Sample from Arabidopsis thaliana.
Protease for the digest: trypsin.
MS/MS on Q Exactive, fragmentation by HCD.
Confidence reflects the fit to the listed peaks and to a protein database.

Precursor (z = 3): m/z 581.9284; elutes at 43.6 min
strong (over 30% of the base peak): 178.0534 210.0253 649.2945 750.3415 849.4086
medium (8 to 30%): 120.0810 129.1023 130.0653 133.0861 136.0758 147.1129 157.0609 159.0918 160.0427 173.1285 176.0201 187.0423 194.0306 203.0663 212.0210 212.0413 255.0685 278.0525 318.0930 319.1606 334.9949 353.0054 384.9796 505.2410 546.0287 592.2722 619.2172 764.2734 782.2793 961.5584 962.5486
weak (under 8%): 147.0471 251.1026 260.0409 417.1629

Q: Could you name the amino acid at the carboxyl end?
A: It is lysine (K).

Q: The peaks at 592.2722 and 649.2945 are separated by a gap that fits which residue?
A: Measured gap 57.0223 versus residue mass 57.0215: a match to glycine (G).

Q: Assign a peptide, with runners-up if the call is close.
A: SDDSVDYIVTGSWGDK (99%)

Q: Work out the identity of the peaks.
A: [(147.1129, "y1"), (319.1606, "y3"), (505.2410, "y4"), (592.2722, "y5"), (649.2945, "y6"), (750.3415, "y7"), (849.4086, "y8"), (203.0663, "b2"), (318.0930, "b3"), (619.2172, "b6"), (782.2793, "b7"), (129.1023, "y1-H2O"), (764.2734, "b7-H2O"), (417.1629, "int(DDSV)"), (136.0758, "imm. Y"), (159.0918, "imm. W")]

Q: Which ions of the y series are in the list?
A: y1, y3, y4, y5, y6, y7 and y8.

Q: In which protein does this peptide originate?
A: Phosphoserine aminotransferase 2, chloroplastic (PSAT2, Q9SHP0), residues 149 to 164; the same sequence is also encoded elsewhere (other genes: 3).

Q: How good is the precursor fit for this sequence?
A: The expected m/z is 581.9285, making the error -0.1 ppm.

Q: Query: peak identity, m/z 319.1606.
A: Ion y3 is the peak at m/z 319.1606: the last 3 residues (GDK), charge 1+.